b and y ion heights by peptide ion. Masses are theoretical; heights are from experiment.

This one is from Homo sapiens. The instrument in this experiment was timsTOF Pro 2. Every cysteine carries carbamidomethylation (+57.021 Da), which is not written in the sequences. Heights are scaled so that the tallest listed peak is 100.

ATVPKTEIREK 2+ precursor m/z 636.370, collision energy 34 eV
545.341;60% "y4",
674.383;39% "y5",
727.398;66% "b7",
775.431;60% "y6",
903.526;71% "y7",
1000.579;100% "y8"

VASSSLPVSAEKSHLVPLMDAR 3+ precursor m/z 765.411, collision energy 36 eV
361.183;31% "y3",
526.289;49% "y9²⁺",
633.853;72% "y11²⁺",
642.346;24% "b7",
702.360;46% "y6",
777.409;58% "y14²⁺",
826.943;39% "y15²⁺",
875.469;100% "y16²⁺",
914.513;22% "y8",
932.011;43% "y17²⁺",
975.527;35% "y18²⁺",
1019.044;26% "y19²⁺",
1051.572;28% "y9",
1062.560;60% "y20²⁺",
1138.604;5% "y10"

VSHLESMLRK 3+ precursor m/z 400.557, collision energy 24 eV
317.689;26% "y5²⁺",
324.167;55% "b3",
416.298;82% "y3",
437.251;20% "b4",
438.752;40% "y7²⁺",
507.282;26% "y8²⁺",
547.338;40% "y4",
550.798;26% "y9²⁺",
566.293;11% "b5",
634.370;32% "y5",
653.325;20% "b6",
763.413;46% "y6",
876.497;100% "y7"

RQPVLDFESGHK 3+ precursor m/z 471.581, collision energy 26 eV
285.167;27% "b2",
352.672;35% "y6²⁺",
428.225;14% "y4",
481.288;48% "b4",
557.268;100% "y5",
594.372;23% "b5",
704.336;26% "y6",
709.399;38% "b6",
819.363;37% "y7",
932.447;18% "y8"

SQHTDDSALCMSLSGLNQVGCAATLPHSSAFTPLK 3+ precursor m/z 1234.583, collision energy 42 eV
357.250;44% "y3",
569.231;89% "b5",
829.422;88% "y16²⁺",
842.328;94% "b8",
955.412;57% "b9",
973.423;78% "b18²⁺",
1084.579;100% "y10",
1085.060;68% "y21²⁺",
1115.442;68% "b10",
1167.001;53% "b22²⁺"

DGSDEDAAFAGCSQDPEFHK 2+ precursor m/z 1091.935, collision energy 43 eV
619.184;97% "b6",
657.336;58% "y5",
690.221;43% "b7",
761.258;71% "b8",
1204.505;34% "y10",
1275.542;100% "y11",
1493.648;29% "y13"

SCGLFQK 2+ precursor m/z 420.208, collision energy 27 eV
275.171;100% "y2",
305.091;91% "b3",
422.240;70% "y3",
535.324;40% "y4",
592.345;88% "y5"

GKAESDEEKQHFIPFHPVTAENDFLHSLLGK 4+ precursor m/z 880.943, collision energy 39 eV
430.302;46% "y4",
517.334;52% "y5",
588.262;66% "b6",
672.351;60% "y12²⁺",
693.818;65% "b12²⁺",
750.360;55% "b13²⁺",
820.936;87% "y15²⁺",
846.348;31% "b8",
872.420;100% "b15²⁺",
889.465;59% "y16²⁺",
940.950;63% "b16²⁺",
1011.526;50% "y18²⁺",
1068.068;42% "y19²⁺",
1089.534;75% "b19²⁺",
1143.616;26% "y10",
1210.131;77% "y21²⁺",
1274.161;72% "y22²⁺",
1343.695;38% "y12",
1377.643;69% "b24²⁺"

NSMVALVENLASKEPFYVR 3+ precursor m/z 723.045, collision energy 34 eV
333.123;31% "b3",
437.251;19% "y3",
503.228;25% "b5",
616.312;12% "b6",
662.356;23% "y11²⁺",
681.372;100% "y5",
715.381;38% "b7",
726.878;45% "y12²⁺",
776.412;59% "y13²⁺",
810.414;36% "y6",
832.954;70% "y14²⁺",
868.473;80% "y15²⁺",
918.007;46% "y16²⁺",
938.509;20% "y7",
983.527;35% "y17²⁺",
1025.542;19% "y8",
1027.043;26% "y18²⁺",
1096.579;44% "y9",
1209.663;25% "y10",
1323.706;5% "y11",
1452.748;33% "y12"

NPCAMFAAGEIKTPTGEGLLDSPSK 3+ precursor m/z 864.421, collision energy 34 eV
372.134;57% "b3",
418.230;28% "y4",
443.171;49% "b4",
533.257;18% "y5",
574.211;53% "b5",
600.809;70% "y12²⁺",
645.802;47% "b12²⁺",
646.341;38% "y6",
696.326;42% "b13²⁺",
715.380;81% "y14²⁺",
721.280;32% "b6",
759.425;37% "y7",
771.922;44% "y15²⁺",
792.317;77% "b7",
795.376;67% "b15²⁺",
816.446;55% "y8",
836.444;49% "y16²⁺",
863.354;7% "b8",
900.473;41% "y18²⁺",
920.375;28% "b9",
935.991;41% "y19²⁺",
945.489;18% "y9",
1009.526;100% "y20²⁺",
1049.418;43% "b10",
1075.046;49% "y21²⁺",
1103.558;26% "y11",
1110.564;61% "y22²⁺",
1190.580;8% "y23²⁺",
1200.611;60% "y12",
1301.658;37% "y13"